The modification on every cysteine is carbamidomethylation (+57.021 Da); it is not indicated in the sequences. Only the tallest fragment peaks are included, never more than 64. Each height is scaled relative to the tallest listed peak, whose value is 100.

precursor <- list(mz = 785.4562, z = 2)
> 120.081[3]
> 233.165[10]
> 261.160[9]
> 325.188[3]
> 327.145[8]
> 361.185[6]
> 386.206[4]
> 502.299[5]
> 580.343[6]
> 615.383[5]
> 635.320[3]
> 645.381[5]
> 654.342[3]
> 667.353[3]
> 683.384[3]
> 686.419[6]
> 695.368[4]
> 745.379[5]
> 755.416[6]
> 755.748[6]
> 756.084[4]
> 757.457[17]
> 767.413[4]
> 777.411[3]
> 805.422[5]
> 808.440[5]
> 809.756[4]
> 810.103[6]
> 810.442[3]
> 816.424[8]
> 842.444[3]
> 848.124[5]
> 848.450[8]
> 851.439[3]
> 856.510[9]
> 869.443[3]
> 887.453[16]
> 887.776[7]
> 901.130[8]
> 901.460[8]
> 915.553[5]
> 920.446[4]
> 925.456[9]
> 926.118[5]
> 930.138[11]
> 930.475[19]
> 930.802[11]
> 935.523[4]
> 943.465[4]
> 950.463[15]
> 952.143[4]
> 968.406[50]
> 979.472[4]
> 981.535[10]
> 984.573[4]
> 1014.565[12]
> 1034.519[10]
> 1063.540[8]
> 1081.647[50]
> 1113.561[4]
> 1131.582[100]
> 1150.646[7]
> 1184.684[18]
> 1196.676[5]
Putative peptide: IFIDPGAVAALVQQK (0.99)
Calculated mass: 1568.8926 Da
Explained intensity: 20%
Backbone bonds with an ion: 8 of 14
Stretches of unproven order: I1-F2, G6-V8, V12-K15
Marked peaks:
| m/z | ion |
|---|---|
| 1081.647 | y11 |
| 757.457 | y7 |
| 233.165 | a2 |
| 261.160 | b2 |
| 686.419 | y6 |
| 502.299 | y4 |
| 1196.676 | y12 |
| 615.383 | y5 |
| 386.206 | y3-NH3 |
| 984.573 | y10 |
| 120.081 | imm F |
| 325.188 | internal-PGAV |

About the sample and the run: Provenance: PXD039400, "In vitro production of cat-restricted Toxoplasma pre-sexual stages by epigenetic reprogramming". The study covers Homo sapiens and Toxoplasma gondii RH. Peptides were generated by digestion with trypsin. The mass spectrometer was Q Exactive HF.